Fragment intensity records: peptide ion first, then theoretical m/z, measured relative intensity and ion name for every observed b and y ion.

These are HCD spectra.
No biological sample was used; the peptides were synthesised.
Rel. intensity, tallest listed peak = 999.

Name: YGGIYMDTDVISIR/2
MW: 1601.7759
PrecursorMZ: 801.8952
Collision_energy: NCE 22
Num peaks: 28
175.119 70 y(1)
221.092 40 b(2)
278.114 210 b(3)
288.203 40 y(2)
375.235 240 y(3)
391.198 400 b(4)
488.319 120 y(4)
554.261 190 b(5)
587.388 60 y(5)
606.800 80 y(10)^2+
663.342 40 y(11)^2+
685.301 130 b(6)
691.853 50 y(12)^2+
702.414 90 y(6)
720.364 30 y(13)^2+
800.328 80 b(7)
803.462 170 y(7)
901.376 20 b(8)
918.489 460 y(8)
1016.403 30 b(9)
1049.530 579 y(9)
1115.471 60 b(10)
1212.593 999 y(10)
1228.555 90 b(11)
1325.677 30 y(11)
1382.698 20 y(12)
1428.672 20 b(13)
1439.720 20 y(13)

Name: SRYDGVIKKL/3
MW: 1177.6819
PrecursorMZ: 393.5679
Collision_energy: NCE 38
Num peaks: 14
132.102 70 y(1)
244.140 250 b(2)
251.192 20 y(4)^2+
260.197 559 y(2)
261.619 20 b(4)^2+
290.130 10 b(5)^2+
388.292 270 y(3)
407.204 90 b(3)
501.376 60 y(4)
522.231 749 b(4)
579.252 999 b(5)
678.321 210 b(6)
791.405 40 b(7)
919.500 30 b(8)

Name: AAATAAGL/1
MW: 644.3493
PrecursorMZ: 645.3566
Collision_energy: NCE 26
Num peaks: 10
143.081 20 b(2)
214.119 40 b(3)
260.160 40 y(3)
315.166 210 b(4)
331.198 130 y(4)
386.203 639 b(5)
432.245 230 y(5)
457.241 999 b(6)
503.282 100 y(6)
514.262 330 b(7)

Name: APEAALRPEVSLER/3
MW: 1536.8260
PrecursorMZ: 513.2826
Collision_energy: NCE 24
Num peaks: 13
169.097 143 b(2)
298.140 102 b(3)
355.203 41 b(7)^2+
369.177 41 b(4)
415.224 20 y(7)^2+
493.275 82 y(8)^2+
504.278 41 y(4)
549.817 143 y(9)^2+
585.336 306 y(10)^2+
620.854 673 y(11)^2+
685.375 999 y(12)^2+
733.902 184 y(13)^2+
829.441 41 y(7)

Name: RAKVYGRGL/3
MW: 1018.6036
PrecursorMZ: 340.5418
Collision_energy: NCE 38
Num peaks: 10
132.102 30 y(1)
178.624 10 b(3)^2+
189.123 110 y(2)
228.146 400 b(2)
345.224 50 y(3)
356.240 879 b(3)
402.246 829 y(4)
455.309 50 b(4)
565.309 999 y(5)
664.378 100 y(6)

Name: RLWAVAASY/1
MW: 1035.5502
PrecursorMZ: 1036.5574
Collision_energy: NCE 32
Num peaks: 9
182.081 121 y(1)
269.113 394 y(2)
270.192 515 b(2)
456.272 394 b(3)
527.309 515 b(4)
626.377 696 b(5)
697.414 726 b(6)
768.452 878 b(7)
855.484 999 b(8)

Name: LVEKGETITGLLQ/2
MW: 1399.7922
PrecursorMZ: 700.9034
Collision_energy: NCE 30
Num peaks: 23
147.076 999 y(1)
213.160 90 b(2)
260.160 699 y(2)
342.202 20 b(3)
373.245 10 y(3)
430.266 40 y(4)
435.750 10 b(8)^2+
470.297 20 b(4)
486.274 40 b(9)^2+
514.785 90 b(10)^2+
527.319 20 b(5)
531.314 70 y(5)
571.327 50 b(11)^2+
627.869 10 b(12)^2+
656.361 70 b(6)
757.409 80 b(7)
870.493 120 b(8)
971.541 50 b(9)
1028.562 380 b(10)
1059.604 10 y(10)
1141.646 370 b(11)
1188.647 40 y(11)
1254.730 130 b(12)

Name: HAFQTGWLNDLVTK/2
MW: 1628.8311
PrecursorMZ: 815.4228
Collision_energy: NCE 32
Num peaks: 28
147.113 170 y(1)
209.103 999 b(2)
248.160 400 y(2)
347.229 130 y(3)
356.172 180 b(3)
414.693 40 b(7)^2+
460.313 130 y(4)
471.235 40 b(8)^2+
484.230 140 b(4)
575.340 50 y(5)
585.278 80 b(5)
585.770 130 b(10)^2+
642.299 100 b(6)
689.383 120 y(6)
802.467 110 y(7)
828.379 240 b(7)
941.463 110 b(8)
988.546 40 y(8)
1045.568 130 y(9)
1055.506 40 b(9)
1146.615 170 y(10)
1170.533 300 b(10)
1274.674 60 y(11)
1283.617 160 b(11)
1382.685 100 b(12)
1421.742 320 y(12)
1483.733 20 b(13)
1492.779 120 y(13)

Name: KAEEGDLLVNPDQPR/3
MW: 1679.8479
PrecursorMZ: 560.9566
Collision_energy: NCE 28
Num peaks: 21
175.119 20 y(1)
272.172 70 y(2)
306.659 370 y(5)^2+
329.182 20 b(3)
363.680 120 y(6)^2+
372.182 20 b(7)^2+
400.230 180 y(3)
413.214 20 y(7)^2+
428.724 60 b(8)^2+
458.225 20 b(4)
515.257 90 y(4)
535.280 10 b(10)^2+
612.310 969 y(5)
630.273 160 b(6)
726.353 749 y(6)
743.357 669 b(7)
825.421 210 y(7)
856.441 999 b(8)
938.505 20 y(8)
955.509 230 b(9)
1069.552 60 b(10)

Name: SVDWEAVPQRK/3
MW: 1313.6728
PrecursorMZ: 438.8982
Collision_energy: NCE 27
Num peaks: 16
147.113 30 y(1)
187.108 270 b(2)
264.666 140 y(4)^2+
303.214 20 y(2)
314.200 20 y(5)^2+
349.719 20 y(6)^2+
414.240 100 y(7)^2+
507.280 190 y(8)^2+
528.325 999 y(4)
564.793 749 y(9)^2+
614.328 40 y(10)^2+
617.257 20 b(5)
627.394 150 y(5)
688.294 20 b(6)
698.431 240 y(6)
827.473 170 y(7)

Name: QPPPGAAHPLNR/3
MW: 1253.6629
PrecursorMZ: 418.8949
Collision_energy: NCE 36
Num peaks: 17
175.119 250 y(1)
226.119 180 b(2)
250.153 80 y(4)^2+
289.162 80 y(2)
318.682 70 y(5)^2+
323.171 130 b(3)
354.201 20 y(6)^2+
402.246 160 y(3)
418.230 80 y(8)^2+
466.757 270 y(9)^2+
499.299 999 y(4)
515.283 100 y(10)^2+
636.358 200 y(5)
707.395 100 y(6)
778.432 70 y(7)
835.453 230 y(8)
932.506 220 y(9)

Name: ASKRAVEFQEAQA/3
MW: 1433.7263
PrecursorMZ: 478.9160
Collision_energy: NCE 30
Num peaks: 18
159.076 40 b(2)
218.114 120 y(2)
289.151 10 y(3)
307.193 10 b(6)^2+
371.714 50 b(7)^2+
443.272 20 b(4)
445.248 250 b(8)^2+
509.277 639 b(9)^2+
514.310 30 b(5)
573.799 999 b(10)^2+
609.317 430 b(11)^2+
613.378 110 b(6)
673.347 50 b(12)^2+
742.421 190 b(7)
889.489 110 b(8)
1017.548 50 b(9)
1146.590 20 b(10)
1217.627 20 b(11)

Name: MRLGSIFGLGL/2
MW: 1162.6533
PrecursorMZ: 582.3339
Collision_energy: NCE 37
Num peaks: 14
132.102 250 y(1)
189.123 450 y(2)
288.149 40 b(2)
302.207 30 y(3)
359.229 10 y(4)
401.233 10 b(3)
458.254 10 b(4)
506.297 10 y(5)
545.286 90 b(5)
658.370 240 b(6)
805.439 130 b(7)
862.460 999 b(8)
975.544 180 b(9)
1032.566 150 b(10)

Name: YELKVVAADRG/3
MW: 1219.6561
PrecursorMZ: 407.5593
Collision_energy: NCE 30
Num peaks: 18
209.606 10 y(4)^2+
232.140 180 y(2)
245.124 30 y(5)^2+
293.113 240 b(2)
317.184 30 b(5)^2+
347.167 140 y(3)
406.197 70 b(3)
408.240 190 y(8)^2+
418.204 509 y(4)
464.782 50 y(9)^2+
489.242 999 y(5)
529.304 50 y(10)^2+
534.292 50 b(4)
588.310 609 y(6)
633.361 140 b(5)
687.378 460 y(7)
732.429 20 b(6)
815.473 60 y(8)